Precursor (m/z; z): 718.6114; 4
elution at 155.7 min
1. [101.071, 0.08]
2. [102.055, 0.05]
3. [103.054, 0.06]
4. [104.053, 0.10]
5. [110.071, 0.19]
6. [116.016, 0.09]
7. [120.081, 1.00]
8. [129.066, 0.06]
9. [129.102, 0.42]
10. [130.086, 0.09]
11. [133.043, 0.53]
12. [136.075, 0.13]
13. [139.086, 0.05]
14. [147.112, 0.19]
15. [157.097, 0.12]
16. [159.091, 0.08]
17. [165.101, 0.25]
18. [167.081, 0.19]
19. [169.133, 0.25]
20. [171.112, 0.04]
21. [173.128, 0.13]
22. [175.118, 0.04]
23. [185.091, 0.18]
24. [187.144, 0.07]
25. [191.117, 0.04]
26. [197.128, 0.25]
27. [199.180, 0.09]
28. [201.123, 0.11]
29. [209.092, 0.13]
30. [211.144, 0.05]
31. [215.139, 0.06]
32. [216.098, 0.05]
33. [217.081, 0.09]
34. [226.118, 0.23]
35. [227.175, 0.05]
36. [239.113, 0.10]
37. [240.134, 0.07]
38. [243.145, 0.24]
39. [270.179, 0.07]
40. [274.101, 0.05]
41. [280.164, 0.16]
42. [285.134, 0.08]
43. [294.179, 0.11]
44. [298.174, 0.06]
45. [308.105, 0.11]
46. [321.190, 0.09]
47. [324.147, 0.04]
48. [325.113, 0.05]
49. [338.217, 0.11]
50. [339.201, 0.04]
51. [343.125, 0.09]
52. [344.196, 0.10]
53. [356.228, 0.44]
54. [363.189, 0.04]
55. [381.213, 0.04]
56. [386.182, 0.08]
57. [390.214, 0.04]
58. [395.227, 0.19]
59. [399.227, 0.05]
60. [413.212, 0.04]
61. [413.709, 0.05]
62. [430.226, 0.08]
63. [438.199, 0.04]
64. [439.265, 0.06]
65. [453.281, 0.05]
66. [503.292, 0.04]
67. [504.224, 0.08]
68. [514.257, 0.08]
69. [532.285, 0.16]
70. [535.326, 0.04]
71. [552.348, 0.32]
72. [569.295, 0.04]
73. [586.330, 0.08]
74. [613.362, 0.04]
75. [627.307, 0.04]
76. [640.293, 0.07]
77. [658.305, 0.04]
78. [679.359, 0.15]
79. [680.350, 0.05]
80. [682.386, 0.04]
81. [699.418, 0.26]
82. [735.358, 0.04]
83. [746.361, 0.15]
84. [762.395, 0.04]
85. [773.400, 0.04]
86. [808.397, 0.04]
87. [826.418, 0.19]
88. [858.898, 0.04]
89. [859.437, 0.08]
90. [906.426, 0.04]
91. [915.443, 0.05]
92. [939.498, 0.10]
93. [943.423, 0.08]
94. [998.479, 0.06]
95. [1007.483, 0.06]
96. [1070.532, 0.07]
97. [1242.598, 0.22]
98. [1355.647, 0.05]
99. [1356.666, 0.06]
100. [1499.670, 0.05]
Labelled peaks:
* 147.112 = y1 +K
* 294.179 = y2 +F
* 395.227 = y3 +T
* 532.285 = y4 +H
* 679.359 = y5 +F
* 826.418 = y6 +F
* 413.709 = y6(2+)
* 939.498 = y7 +L
* 1070.532 = y8 +M
* 1242.598 = y10 +GD
* 243.145 = b2 +NK
* 356.228 = b3 +I
* 453.281 = b4 +P
* 552.348 = b5 +V
* 699.418 = b6 +F
* 859.437 = b7 +C(+57.02)
* 430.226 = b7(2+)
* 129.102 = y1-H2O
* 130.086 = y1-NH3
* 808.397 = y6-H2O
* 906.426 = y16-NH3(2+)
* 998.479 = y18-NH3(2+)
* 226.118 = b2-NH3
* 338.217 = b3-H2O
* 339.201 = b3-NH3
* 535.326 = b5-NH3
* 682.386 = b6-NH3
* 1355.647 = b12-NH3
* 157.097 = int. PS-CO
* 167.081 = int. PS-H2O
* 169.133 = int. PV-CO
* 171.112 = int. IG
* 173.128 = int. SL-CO
* 185.091 = int. PS
* 187.144 = int. LT-CO
* 197.128 = int. PV
* 201.123 = int. SL
* 211.144 = int. IP
* 215.139 = int. LT
* 217.081 = int. TD
* 239.113 = int. HT
* 274.101 = int. TDG
* 280.164 = int. PSL-H2O
* 285.134 = int. FH
* 298.174 = int. PSL
* 308.105 = int. FC(+57.02)
* 344.196 = int. PVF
* 386.182 = int. FHT
* 504.224 = int. PVFC(+57.02)
* 104.053 = immonium M
* 110.071 = immonium H
* 120.081 = immonium F
* 133.043 = immonium C(cam)
Potential peptides: {"NKIPVFC(+57.02)PSLTDGSIGDMLFFHTFK": "99%"}
Mods: carbamidomethylation on C7; Chemical formula: C133H199N31O36S2; Calculated mass: 2870.4135 Da; Precursor mass error: +1.0 ppm; Explained intensity: 73%; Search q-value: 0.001; Protein match: Deoxyhypusine synthase (DASC09_044110, A0AAV5QRB1); Position in protein: 242-266; Precursor neutral mass: 2870.416 Da; Residues whose order the peaks leave open: N1-K2, P8-I15, G16-D17

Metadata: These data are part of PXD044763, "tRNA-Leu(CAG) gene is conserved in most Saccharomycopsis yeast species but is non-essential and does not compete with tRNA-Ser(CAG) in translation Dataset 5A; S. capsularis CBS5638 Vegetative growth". Sample: Saccharomycopsis capsularis. Sample details: strain: CBS5638; material: cells; time: 3 days (vegetative growth); medium: YPD agar. The protein sample was treated with trypsin for digestion. Instrument and fragmentation method: Q Exactive, HCD.